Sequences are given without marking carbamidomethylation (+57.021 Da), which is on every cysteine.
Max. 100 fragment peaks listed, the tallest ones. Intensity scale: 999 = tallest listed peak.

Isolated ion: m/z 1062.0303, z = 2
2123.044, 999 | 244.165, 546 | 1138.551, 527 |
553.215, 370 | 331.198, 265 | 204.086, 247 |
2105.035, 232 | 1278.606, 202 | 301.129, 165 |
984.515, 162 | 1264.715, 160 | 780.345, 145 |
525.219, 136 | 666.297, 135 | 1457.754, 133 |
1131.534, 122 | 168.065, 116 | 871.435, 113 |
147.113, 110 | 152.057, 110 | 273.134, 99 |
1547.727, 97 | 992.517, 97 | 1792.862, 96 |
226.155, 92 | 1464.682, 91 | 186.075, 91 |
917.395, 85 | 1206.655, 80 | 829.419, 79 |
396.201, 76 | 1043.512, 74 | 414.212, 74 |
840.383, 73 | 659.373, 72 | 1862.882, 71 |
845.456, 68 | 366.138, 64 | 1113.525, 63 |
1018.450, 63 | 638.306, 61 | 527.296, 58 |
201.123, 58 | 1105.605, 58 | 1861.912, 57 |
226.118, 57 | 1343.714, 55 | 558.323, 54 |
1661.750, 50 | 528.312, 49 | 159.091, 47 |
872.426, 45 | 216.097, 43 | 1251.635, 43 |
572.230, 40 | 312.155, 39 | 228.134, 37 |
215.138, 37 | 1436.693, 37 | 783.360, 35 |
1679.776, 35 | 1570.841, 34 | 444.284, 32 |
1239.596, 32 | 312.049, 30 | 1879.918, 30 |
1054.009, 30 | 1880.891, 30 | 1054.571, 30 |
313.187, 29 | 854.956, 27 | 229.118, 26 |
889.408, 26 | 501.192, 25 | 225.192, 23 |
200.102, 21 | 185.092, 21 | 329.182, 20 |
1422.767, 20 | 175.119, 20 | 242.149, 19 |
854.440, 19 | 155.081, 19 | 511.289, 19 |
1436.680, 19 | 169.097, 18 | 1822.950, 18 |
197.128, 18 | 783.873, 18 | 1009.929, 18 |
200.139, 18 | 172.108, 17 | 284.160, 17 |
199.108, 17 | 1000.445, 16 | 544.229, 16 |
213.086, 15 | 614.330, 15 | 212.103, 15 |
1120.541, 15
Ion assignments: 2123.04 precursor, 244.17 y2, 553.22 b6, 331.20 y3, 1278.61 b12, 780.35 b8, 525.22 a6, 666.30 b7, 1457.75 y12, 1131.53 b11, 147.11 y1, 1547.73 b14-18, 992.52 y8, 1792.86 b16, 226.16 y2-18, 1464.68 b13, 917.40 b9, 1206.66 y10, 840.38 b15^2, 659.37 y6, 1862.88 b17-17, 845.46 y7, 1113.53 b11-18, 1018.45 b10, 638.31 a7, 201.12 internal LS, 1105.61 y9, 1343.71 y11, 558.32 y5, 1661.75 b15-18, 159.09 W immonium, 216.10 internal TN, 228.13 internal IN, 215.14 internal TI, 1436.69 a13, 783.36 b14^2, 1679.78 b15, 1570.84 y13, 444.28 y4, 313.19 y3-18, 889.41 a9, 185.09 internal SP, 329.18 internal TNL, 197.13 internal TI-18, 200.14 internal IN-28, 1000.45 b10-18
Candidate: FN[Ammonia-loss]GGGHINHTIFWTNLSPK
Certainty: 0.60
Neutral mass: 2122.046 Da

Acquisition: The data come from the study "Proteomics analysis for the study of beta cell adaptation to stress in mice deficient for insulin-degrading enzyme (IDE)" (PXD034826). The sample was obtained from Mus musculus. Sample conditions: strain: NOD; material: pancreatic islets. Digestion was done with trypsin. The mass spectrometer used for acquisition was timsTOF. Note that fragments of known charge are reported as if singly charged.